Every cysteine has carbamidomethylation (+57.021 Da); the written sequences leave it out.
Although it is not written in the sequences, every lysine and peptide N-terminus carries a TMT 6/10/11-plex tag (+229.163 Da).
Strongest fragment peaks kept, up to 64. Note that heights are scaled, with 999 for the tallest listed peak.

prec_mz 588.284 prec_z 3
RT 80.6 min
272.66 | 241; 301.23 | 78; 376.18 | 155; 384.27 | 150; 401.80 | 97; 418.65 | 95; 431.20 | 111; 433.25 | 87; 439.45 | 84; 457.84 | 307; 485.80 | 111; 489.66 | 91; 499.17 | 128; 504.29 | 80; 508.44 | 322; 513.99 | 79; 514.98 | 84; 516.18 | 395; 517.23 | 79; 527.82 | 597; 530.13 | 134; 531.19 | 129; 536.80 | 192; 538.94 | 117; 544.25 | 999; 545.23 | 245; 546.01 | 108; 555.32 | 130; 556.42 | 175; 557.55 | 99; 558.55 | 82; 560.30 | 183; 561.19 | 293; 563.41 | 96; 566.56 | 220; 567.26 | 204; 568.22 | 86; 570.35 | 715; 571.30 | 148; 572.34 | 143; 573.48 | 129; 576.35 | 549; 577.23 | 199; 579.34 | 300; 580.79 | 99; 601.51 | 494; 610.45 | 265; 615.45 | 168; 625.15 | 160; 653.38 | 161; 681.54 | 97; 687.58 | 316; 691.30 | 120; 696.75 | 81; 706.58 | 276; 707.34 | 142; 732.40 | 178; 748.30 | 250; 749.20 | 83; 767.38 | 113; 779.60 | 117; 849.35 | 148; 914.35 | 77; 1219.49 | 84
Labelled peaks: y5 431.20; y6 544.25; y6++ 272.66; y7 691.30; y8 748.30; y9 849.35; y15++ 681.54; b4 516.18; b7 767.38; b8 914.35; b8++ 457.84; b9++ 508.44; b10++ 536.80; b11 1219.49; b11++ 610.45; b11-H2O++ 601.51; b4 13C 517.23; y6 13C 545.23; y8 13C 749.20
Interpretation: GDGGPPGM(ox)TGFP(ox)GAAGR (weak); alternatively GDGGPP(ox)GMTGFP(ox)GAAGR (very weak)

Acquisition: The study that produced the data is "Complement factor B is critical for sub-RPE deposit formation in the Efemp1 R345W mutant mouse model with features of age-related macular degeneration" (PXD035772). Taxonomy: Mus musculus. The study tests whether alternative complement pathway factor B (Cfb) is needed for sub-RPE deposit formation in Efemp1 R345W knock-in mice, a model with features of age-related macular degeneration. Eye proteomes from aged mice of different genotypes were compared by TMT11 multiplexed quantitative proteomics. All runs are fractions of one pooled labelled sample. Cleaved with trypsin. For these measurements the instrument was Orbitrap Fusion Lumos and fragmentation was done by CID. The fragment scans are low resolution (about ±0.5 m/z).